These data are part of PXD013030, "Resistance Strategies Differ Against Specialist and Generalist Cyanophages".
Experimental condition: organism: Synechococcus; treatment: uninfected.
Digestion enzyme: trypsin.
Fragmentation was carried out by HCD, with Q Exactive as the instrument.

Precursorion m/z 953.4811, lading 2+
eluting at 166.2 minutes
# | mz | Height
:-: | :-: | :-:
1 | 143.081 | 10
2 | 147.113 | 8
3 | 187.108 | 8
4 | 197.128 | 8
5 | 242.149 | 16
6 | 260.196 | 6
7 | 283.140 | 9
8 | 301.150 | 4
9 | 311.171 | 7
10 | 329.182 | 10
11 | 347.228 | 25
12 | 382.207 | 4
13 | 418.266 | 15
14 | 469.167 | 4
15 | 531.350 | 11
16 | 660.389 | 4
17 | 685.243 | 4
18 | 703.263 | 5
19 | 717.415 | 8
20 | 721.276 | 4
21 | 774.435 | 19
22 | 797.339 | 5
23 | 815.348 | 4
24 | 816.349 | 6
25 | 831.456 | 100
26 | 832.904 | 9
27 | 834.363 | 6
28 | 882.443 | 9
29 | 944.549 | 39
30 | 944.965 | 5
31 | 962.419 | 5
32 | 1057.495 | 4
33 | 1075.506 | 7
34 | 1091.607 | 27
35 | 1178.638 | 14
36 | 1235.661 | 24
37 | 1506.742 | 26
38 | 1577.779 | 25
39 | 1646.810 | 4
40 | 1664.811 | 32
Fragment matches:
y1 +K: 147.113
y2 +L: 260.196
y3 +S: 347.228
y4 +A: 418.266
y5 +L: 531.350
y6 +E: 660.389
y7 +G: 717.415
y8 +G: 774.435
y9 +G: 831.456
y10 +I: 944.549
y11 +F: 1091.607
y12 +S: 1178.638
y13 +G: 1235.661
y16 +D(-h2o)SS: 1506.742
y17 +A: 1577.779
y18 +S: 1664.811
y18(2+): 832.904
y19(2+) +V: 882.443
b2 +AA: 143.081
b3 +V: 242.149
b4 +S: 329.182
b10: 815.348
b11 +F: 962.419
b12 +I: 1075.506
y18-18: 1646.810
b4-18: 311.171
b5-18: 382.207
b10-18: 797.339
b12-18: 1057.495
prec-17(2+): 944.965
int. VS: 187.108
Best hit: AAVSAD(-h2o)SSGSFIGGGELASLK
Confidence: about even
Alternative assignments: AAVSADSS(-h2o)GSFIGGGELASLK (less likely); AAVSADS(-h2o)SGSFIGGGELASLK (less likely)
The doubt is over which residue is modified.